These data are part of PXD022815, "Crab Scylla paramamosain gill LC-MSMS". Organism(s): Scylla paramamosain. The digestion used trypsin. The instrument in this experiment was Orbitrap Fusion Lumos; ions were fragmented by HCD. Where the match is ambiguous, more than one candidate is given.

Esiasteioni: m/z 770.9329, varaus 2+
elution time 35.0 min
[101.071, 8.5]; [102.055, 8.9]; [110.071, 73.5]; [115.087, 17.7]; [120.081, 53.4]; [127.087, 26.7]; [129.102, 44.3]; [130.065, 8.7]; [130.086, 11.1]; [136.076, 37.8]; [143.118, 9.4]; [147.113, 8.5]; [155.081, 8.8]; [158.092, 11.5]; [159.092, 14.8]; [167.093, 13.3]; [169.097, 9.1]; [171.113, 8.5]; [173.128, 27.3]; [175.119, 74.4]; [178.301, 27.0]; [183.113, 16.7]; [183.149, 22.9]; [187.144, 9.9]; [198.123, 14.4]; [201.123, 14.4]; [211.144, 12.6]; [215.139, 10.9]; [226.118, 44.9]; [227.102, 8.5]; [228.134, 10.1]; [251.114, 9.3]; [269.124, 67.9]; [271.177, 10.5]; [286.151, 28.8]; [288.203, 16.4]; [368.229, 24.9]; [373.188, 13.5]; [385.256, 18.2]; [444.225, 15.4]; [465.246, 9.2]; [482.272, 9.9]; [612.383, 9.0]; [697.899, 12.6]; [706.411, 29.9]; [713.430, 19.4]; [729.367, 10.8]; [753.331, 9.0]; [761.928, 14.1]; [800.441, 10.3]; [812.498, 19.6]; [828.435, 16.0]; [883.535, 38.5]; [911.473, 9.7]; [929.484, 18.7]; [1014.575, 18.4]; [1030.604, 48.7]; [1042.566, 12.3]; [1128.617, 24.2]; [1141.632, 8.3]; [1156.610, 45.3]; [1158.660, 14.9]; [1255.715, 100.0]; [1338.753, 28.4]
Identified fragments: {"175.12": "y1", "288.20": "y2", "385.26": "y3", "612.38": "y5", "713.43": "y6", "812.50": "y7", "883.54": "y8", "1030.60": "y9", "1158.66": "y10", "1255.72": "y11", "706.41": "y12^2", "286.15": "b2", "729.37": "b6", "828.44": "b7", "929.48": "b8", "465.25": "b8^2", "1042.57": "b9", "1156.61": "b10", "158.09": "y1-NH3", "271.18": "y2-NH3", "368.23": "y3-NH3", "482.27": "y4-NH3", "1141.63": "y10-NH3", "697.90": "y12-NH3^2", "269.12": "b2-NH3", "911.47": "b8-H2O", "102.06": "a1", "800.44": "a7", "1014.58": "a9", "1128.62": "a10", "761.93": "prec-H2O^2", "143.12": "int AV-CO", "171.11": "int AV", "173.13": "int VT-CO", "183.11": "int VT-H2O", "183.15": "int PI-CO", "187.14": "int TL-CO", "198.12": "int PQ-CO", "201.12": "int VT", "211.14": "int PI", "215.14": "int TL", "226.12": "int PQ", "228.13": "int LN", "373.19": "int PQF", "444.23": "int PQFA", "101.07": "imm Q", "120.08": "imm F"}
Match: ERPQFAVTLNPIR (confidence 0.99)
Molecular formula: C69H113N21O19 | Theoretical neutral mass: 1539.8522 Da | Precursor mass error: -0.6 ppm | Share of listed intensity explained: 75% | Cleavages seen: 12 of 12 | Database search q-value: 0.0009 | Protein match: Thrombospondin-like N-terminal domain-containing protein (O3P69_007548, A0AAW0V070) | Protein positions: 143-155 | Organism: Scylla paramamosain